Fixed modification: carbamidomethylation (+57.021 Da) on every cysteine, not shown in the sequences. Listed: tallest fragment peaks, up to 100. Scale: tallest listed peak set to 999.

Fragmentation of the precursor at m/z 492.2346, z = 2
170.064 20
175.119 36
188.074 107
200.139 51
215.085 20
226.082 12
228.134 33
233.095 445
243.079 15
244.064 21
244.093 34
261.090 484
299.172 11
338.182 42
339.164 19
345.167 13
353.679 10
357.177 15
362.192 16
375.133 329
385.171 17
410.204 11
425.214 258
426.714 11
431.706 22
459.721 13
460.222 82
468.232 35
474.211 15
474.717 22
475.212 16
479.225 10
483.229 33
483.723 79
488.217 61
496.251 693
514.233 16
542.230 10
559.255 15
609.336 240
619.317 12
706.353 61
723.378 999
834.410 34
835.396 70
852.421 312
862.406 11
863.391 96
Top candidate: MENLASYR
Assignment confidence: near certain, 99%
Other possibilities: none in contention
Modifications: none | Formula: C41H66N12O14S | Bonds covered: 7 of 7 | Precursor neutral mass: 982.455 Da
Peaks accounted for: y1 (175.119), y2 (338.182), y3 (425.214), y4 (496.251), y5 (609.336), y6 (723.378), y6++ (362.192), y7 (852.421), y7++ (426.714), b2 (261.090), b3 (375.133), b4 (488.217), b5 (559.255), y4-NH3 (479.225), y6-NH3 (706.353), y6-NH3++ (353.679), y7-H2O (834.410), y7-NH3 (835.396), b2-H2O (243.079), b5-NH3 (542.230), a2 (233.095), a4 (460.222), precursor-H2O++ (483.229), precursor-NH3++ (483.723), internal-NL-CO (200.139), internal-EN-H2O (226.082), internal-NL (228.134), internal-EN (244.093), internal-NLA (299.172), internal-ENL-H2O (339.164), internal-ENL (357.177)

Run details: Sample details: run type: standard. Note that fragmentation was by HCD. These are synthetic peptides, not a digest.